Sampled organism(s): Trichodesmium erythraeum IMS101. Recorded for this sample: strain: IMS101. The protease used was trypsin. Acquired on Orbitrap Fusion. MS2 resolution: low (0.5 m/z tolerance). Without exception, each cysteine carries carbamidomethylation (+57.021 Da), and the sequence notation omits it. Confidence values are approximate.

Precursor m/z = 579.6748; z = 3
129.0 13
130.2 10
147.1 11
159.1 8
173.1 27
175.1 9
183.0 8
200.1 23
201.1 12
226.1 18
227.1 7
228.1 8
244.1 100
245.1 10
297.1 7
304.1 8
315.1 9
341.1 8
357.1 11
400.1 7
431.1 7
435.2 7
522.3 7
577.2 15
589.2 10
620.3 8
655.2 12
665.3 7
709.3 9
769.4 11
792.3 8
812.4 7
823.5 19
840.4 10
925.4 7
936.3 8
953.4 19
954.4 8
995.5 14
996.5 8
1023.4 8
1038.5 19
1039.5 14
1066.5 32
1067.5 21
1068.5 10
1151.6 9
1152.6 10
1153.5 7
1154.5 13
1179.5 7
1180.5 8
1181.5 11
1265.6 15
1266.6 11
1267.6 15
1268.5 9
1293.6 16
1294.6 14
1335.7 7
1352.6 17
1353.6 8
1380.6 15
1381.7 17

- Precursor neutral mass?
  1736.003 Da, i.e. (m/z − 1.00728) × 3.

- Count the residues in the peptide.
  Peptide length = 16 residues.

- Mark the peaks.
  y1 +K 147.1 | y2 +P 244.1 | y3 +I 357.1 | y9 1066.5 | y10 +D 1181.5 | y11^2 +G 620.3 | y12^2 +A 655.2 | y14^2 +NL 769.4 | y15^2 +S 812.4 | b3 +LSN 315.1 | b10 1023.4 | b12 +IM 1267.6 | b13 +L 1380.6 | y1-18 129.0 | y2-18 226.1 | b2-18 183.0 | b3-18 297.1 | a2 173.1 | a4 400.1 | y9 13C 1067.5 | b12 13C 1268.5

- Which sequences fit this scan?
  * LSNLAGDRPVIMLIPK | firm

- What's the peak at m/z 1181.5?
  The m/z 1181.5 peak is y10, meaning the last 10 residues (DRPVIMLIPK), charge 1+.

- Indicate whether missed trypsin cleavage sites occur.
  No site was missed.